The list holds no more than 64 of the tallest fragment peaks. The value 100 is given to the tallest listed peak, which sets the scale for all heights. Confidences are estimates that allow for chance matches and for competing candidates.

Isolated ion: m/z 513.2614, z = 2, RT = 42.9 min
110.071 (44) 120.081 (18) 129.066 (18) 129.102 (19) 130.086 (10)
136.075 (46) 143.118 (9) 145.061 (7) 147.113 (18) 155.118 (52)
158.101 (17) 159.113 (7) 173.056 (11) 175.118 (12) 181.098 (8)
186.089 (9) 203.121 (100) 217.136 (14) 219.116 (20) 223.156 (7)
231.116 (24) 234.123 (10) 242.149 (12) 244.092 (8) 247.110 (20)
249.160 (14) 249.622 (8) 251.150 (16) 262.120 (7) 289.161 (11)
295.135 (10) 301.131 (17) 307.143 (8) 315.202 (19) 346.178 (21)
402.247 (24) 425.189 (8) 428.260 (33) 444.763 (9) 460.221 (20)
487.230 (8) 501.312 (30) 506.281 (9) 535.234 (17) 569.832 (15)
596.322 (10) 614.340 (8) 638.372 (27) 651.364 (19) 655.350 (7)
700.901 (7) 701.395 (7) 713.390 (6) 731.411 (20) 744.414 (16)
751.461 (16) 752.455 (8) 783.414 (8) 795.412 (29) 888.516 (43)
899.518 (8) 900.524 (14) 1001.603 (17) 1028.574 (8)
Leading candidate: MVGTVIMM(ox)K (weak); else MVGTVIM(ox)MK (weak)
Too few site-determining ions to place the modification firmly.
Annotation for the first candidate:
203.121,a(2)
795.412,y(7)
231.116,b(2)
731.411,y(7)-CH4SO
129.102,y(1)-H2O
147.113,y(1)
130.086,y(1)-NH3
425.189,y(3)

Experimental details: Species listed for the study: Homo sapiens and Mus musculus. Sample details: strain: C57BL/6; material: cerebellum; genotype: Sacs knockout; extract: whole tissue lysate (8 M urea); method: Orbitrap Exploris 480. The sample was digested using trypsin. For these spectra the fragmentation method was HCD.